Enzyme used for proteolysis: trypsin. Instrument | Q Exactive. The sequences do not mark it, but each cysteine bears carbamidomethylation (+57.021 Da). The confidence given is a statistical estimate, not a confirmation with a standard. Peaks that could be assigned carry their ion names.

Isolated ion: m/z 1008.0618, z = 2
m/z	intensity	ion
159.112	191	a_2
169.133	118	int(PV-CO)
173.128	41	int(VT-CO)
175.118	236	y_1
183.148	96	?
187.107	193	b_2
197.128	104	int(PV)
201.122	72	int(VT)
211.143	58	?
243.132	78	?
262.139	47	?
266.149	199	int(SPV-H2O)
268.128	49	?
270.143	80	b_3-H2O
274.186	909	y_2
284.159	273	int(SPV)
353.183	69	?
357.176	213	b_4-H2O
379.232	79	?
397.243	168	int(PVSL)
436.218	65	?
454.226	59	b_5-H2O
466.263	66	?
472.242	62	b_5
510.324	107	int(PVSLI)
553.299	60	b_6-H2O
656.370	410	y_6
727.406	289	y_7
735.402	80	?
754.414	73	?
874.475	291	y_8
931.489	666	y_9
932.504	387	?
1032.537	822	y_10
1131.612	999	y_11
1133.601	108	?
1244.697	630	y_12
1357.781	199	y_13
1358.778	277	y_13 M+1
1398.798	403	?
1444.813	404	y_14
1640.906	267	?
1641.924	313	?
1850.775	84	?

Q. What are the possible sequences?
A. SVTSPVSLIVTGFAPVADVR (secure, 99%)

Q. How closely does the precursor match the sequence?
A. Using the theoretical m/z of 1008.0622, one obtains an error of -0.4 ppm.

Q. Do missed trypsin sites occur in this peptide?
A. No missed sites.

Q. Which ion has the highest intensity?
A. Identity of m/z 1131.612: y_11 - the last 11 residues (VTGFAPVADVR), charge 1+.